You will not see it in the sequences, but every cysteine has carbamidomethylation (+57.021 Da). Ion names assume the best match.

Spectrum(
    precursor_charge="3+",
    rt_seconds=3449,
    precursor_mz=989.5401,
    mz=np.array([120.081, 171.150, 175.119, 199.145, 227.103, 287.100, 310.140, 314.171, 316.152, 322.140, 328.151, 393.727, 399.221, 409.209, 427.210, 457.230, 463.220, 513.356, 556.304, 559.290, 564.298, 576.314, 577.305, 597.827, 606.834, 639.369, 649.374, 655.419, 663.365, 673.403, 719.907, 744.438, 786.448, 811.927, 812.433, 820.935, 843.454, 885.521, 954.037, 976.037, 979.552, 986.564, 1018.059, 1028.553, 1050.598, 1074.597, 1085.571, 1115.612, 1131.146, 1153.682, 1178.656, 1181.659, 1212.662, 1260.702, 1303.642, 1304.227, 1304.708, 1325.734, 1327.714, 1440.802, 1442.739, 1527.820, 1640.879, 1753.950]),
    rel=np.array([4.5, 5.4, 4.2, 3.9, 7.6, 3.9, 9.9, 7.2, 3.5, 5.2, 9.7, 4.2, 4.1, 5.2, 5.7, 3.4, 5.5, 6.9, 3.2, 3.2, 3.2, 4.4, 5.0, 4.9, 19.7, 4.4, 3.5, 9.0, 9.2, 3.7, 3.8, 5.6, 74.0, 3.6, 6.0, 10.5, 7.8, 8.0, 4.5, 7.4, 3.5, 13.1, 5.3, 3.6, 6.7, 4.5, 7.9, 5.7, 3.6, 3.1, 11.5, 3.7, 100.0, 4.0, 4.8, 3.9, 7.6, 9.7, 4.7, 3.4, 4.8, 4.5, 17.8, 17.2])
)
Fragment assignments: y1 175.119, y5 576.314, y7 786.448, y7++ 393.727, y8 885.521, y9 986.564, y10 1115.612, y11 1212.662, y11++ 606.834, y12 1325.734, y12++ 663.365, y14 1527.820, y15 1640.879, y15++ 820.935, y5-NH3 559.290, y11-H2O++ 597.827, y15-H2O++ 811.927, b16-H2O++ 812.433, int. PE 227.103, int. PET-H2O 310.140, int. LSD 316.152, int. PET 328.151, int. FLSD 463.220, Imm-F 120.081
Suggested sequence: [+42.0106]-PGAGAIMARIAQFLSDIPETVPLSTVNR [90%]
Theoretical neutral mass: 2965.5695 Da | Precursor mass error: +9.7 ppm | Intensity explained: 61% | Bond coverage: 10 of 27 | From protein: 3-ketoacyl-CoA thiolase, peroxisomal (ACAA1, P09110) | Position in protein: 94-121 | Protein's organism: Homo sapiens | Measured neutral mass: 2965.598 Da | Residues whose order the peaks leave open: P1-F13, S15-D16, P22-L23, S24-N27

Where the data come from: Organism: Homo sapiens. Fragmentation by HCD.